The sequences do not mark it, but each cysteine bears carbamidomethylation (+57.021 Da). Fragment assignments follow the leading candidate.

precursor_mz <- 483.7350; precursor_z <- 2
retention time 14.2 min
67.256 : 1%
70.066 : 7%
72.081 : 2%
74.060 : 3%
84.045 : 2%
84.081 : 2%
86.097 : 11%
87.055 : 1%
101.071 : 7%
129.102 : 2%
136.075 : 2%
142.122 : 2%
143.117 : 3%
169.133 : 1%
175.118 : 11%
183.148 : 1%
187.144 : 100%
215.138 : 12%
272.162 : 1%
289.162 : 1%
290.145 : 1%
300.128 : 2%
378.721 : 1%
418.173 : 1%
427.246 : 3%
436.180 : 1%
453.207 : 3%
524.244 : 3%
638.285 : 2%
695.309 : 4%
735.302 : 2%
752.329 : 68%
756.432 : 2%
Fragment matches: a1+ (74.060) | imm L/I (86.097) | imm N (87.055) | imm Y (136.075) | y1+ (175.118) | a2+ (187.144) | b2+ (215.138) | b3+ (272.162) | y2+ (290.145) | internal GGNA (300.128) | y3-NH3+ (436.180) | y3+ (453.207) | y4+ (524.244) | y5+ (638.285) | y6+ (695.309) | y7-NH3+ (735.302) | y7+ (752.329)
Interpretation: TIGGNAYDR
Certainty: 99%
Other contenders: none in contention
Modified residues: none | Chemical formula: C40H63N13O15 | From protein: NADH dehydrogenase [ubiquinone] 1 beta subcomplex subunit 9 (NEZAVI_LOCUS4619, A0A9P0E9F2) | Position in protein: 85-93 | Order not fixed by the main ion series: T1-I2

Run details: Source species: Nezara viridula. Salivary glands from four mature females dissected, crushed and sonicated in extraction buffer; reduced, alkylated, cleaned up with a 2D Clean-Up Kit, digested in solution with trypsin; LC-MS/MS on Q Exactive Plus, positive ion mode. The sample: material: salivary glands; sex and stage: mature female; extract: soluble protein extract, trypsin digest. Enzyme used for proteolysis: trypsin. Mass spectrometer: Q Exactive Plus.